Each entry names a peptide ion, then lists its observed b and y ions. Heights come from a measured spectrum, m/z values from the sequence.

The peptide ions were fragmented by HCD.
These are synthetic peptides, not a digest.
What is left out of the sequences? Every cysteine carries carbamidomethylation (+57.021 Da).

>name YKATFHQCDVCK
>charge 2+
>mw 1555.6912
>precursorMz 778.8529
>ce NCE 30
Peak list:
147.113 / 3322 "y1"
292.166 / 5864 "b2"
307.143 / 9999 "y2"
363.203 / 3071 "b3"
406.212 / 5629 "y3"
473.697 / 969 "y7^2"
521.239 / 897 "y4"
611.319 / 2207 "b5"
625.785 / 2563 "b10^2"
633.274 / 8583 "y10^2"
681.269 / 2649 "y5"
697.321 / 5034 "y11^2"
705.800 / 2651 "b11^2"
748.378 / 2795 "b6"
809.328 / 3708 "y6"
876.436 / 1178 "b7"
946.387 / 6699 "y7"
1093.455 / 4560 "y8"
1151.494 / 4921 "b9"
1194.503 / 5351 "y9"
1250.562 / 4470 "b10"
1265.540 / 9418 "y10"
//

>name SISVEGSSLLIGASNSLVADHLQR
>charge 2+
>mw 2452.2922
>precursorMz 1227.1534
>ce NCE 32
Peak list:
175.119 / 876 "y1"
201.123 / 1147 "b2"
288.155 / 1432 "b3"
303.178 / 884 "y2"
387.224 / 283 "b4"
416.262 / 918 "y3"
516.266 / 506 "b5"
553.320 / 7148 "y4"
573.288 / 358 "b6"
660.320 / 598 "b7"
668.347 / 1254 "y5"
684.355 / 292 "y13^2"
739.385 / 2605 "y6"
740.897 / 206 "y14^2"
747.352 / 345 "b8"
797.439 / 306 "y15^2"
838.453 / 1577 "y7"
860.436 / 433 "b9"
941.013 / 145 "y18^2"
951.537 / 591 "y8"
969.524 / 379 "y19^2"
973.520 / 461 "b10"
1038.569 / 953 "y9"
1083.579 / 204 "y21^2"
1127.095 / 123 "y22^2"
1143.626 / 111 "b12"
1152.612 / 834 "y10"
1183.637 / 116 "y23^2"
1239.644 / 2225 "y11"
1310.681 / 1640 "y12"
1367.703 / 9999 "y13"
1480.787 / 4331 "y14"
1593.871 / 2607 "y15"
1706.955 / 705 "y16"
1793.987 / 499 "y17"
1881.019 / 196 "y18"
//

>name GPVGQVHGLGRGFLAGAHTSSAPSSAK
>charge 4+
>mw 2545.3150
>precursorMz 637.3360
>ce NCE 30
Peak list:
147.113 / 4148 "y1"
155.081 / 9174 "b2"
218.150 / 1052 "y2"
245.137 / 550 "y5^2"
254.150 / 1982 "b3"
305.182 / 519 "y3"
311.171 / 1319 "b4"
392.214 / 619 "y4"
486.741 / 2235 "y10^2"
489.267 / 1938 "y5"
550.770 / 814 "y12^2"
571.310 / 1592 "b18^3"
604.992 / 871 "b19^3"
624.662 / 1678 "y20^3"
647.336 / 2455 "y7"
670.349 / 4787 "y21^3"
675.357 / 696 "b7"
686.692 / 825 "b22^3"
703.371 / 3545 "y22^3"
716.365 / 1044 "y15^2"
734.368 / 5117 "y8"
746.058 / 924 "y23^3"
765.065 / 9999 "y24^3"
787.931 / 2661 "b17^2"
798.088 / 3637 "y25^3"
835.416 / 3816 "y9"
//

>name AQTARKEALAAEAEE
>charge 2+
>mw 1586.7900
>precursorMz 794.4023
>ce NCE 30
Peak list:
148.060 / 1629 "y1"
200.103 / 4323 "b2"
277.103 / 2135 "y2"
301.151 / 880 "b3"
348.140 / 1858 "y3"
372.188 / 179 "b4"
393.217 / 88 "b7^2"
428.735 / 555 "b8^2"
477.183 / 1205 "y4"
485.277 / 668 "b9^2"
520.796 / 1976 "b10^2"
528.289 / 1017 "b5"
548.220 / 889 "y5"
556.315 / 3220 "b11^2"
619.257 / 806 "y6"
620.836 / 9452 "b12^2"
656.354 / 9999 "b13^2"
694.854 / 404 "y13^2"
720.876 / 8368 "b14^2"
732.341 / 306 "y7"
758.884 / 119 "y14^2"
803.378 / 145 "y8"
856.464 / 2390 "b8"
969.548 / 4541 "b9"
1040.585 / 4445 "b10"
1060.516 / 121 "y10"
1111.622 / 2961 "b11"
1216.617 / 201 "y11"
1240.664 / 3056 "b12"
1287.654 / 238 "y12"
1311.702 / 1784 "b13"
1388.702 / 690 "y13"
1440.744 / 197 "b14"
//

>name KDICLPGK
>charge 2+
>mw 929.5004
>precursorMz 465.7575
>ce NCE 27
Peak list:
147.113 / 1572 "y1"
204.134 / 1605 "y2"
244.129 / 1036 "b2"
259.126 / 37 "b4^2"
301.187 / 9999 "y3"
315.668 / 32 "b5^2"
344.197 / 141 "y6^2"
357.213 / 965 "b3"
364.194 / 21 "b6^2"
414.271 / 1229 "y4"
517.244 / 760 "b4"
574.302 / 1700 "y5"
630.328 / 2035 "b5"
687.386 / 2475 "y6"
727.381 / 251 "b6"
784.402 / 738 "b7"
802.413 / 5932 "y7"
//

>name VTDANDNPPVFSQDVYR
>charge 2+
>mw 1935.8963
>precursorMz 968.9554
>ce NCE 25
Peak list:
175.119 / 1283 "y1"
201.123 / 324 "b2"
338.182 / 835 "y2"
387.187 / 718 "b4"
604.309 / 3730 "y10^2"
616.257 / 1227 "b6"
730.300 / 2832 "b7"
767.368 / 2326 "y6"
914.437 / 2253 "y7"
1110.558 / 2898 "y9"
1207.611 / 9999 "y10"
1321.654 / 1437 "y11"
1436.680 / 942 "y12"
//